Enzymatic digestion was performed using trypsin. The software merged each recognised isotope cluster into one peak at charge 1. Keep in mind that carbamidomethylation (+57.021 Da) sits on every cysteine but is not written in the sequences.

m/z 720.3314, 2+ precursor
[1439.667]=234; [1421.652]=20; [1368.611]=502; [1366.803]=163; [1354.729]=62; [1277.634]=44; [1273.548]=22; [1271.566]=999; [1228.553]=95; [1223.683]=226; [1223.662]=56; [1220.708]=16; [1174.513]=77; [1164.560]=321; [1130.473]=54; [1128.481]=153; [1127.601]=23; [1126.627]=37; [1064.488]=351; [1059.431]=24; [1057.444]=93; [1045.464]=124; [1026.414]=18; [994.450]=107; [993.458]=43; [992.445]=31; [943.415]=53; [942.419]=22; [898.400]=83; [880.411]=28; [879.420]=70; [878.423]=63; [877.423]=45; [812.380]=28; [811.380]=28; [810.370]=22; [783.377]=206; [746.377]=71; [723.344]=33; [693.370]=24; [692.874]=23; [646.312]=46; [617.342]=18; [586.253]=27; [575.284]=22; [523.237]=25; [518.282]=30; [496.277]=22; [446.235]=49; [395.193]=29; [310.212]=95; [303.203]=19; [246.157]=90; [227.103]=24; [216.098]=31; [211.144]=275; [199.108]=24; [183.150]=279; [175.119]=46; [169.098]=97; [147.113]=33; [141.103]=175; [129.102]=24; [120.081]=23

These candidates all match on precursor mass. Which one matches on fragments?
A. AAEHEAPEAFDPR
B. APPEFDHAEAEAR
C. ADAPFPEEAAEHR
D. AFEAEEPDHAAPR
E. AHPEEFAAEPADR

Answer: B
Count of matched b and y ions: 2 for A, 14 for B, 3 for C, 3 for D and 2 for E.

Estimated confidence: very high, 99%
Annotation:
120.08  imm. F
141.10  a2+
169.10  b2+
175.12  y1+
199.11  internal PE-CO
227.10  internal PE
246.16  y2+
395.19  b4+
446.24  y4+
523.24  y9++
575.28  y5+
586.25  internal PPEFD
646.31  y6+
783.38  y7+
898.40  y8+
1045.46  y9+
1174.51  y10+
1271.57  y11+
1368.61  y12+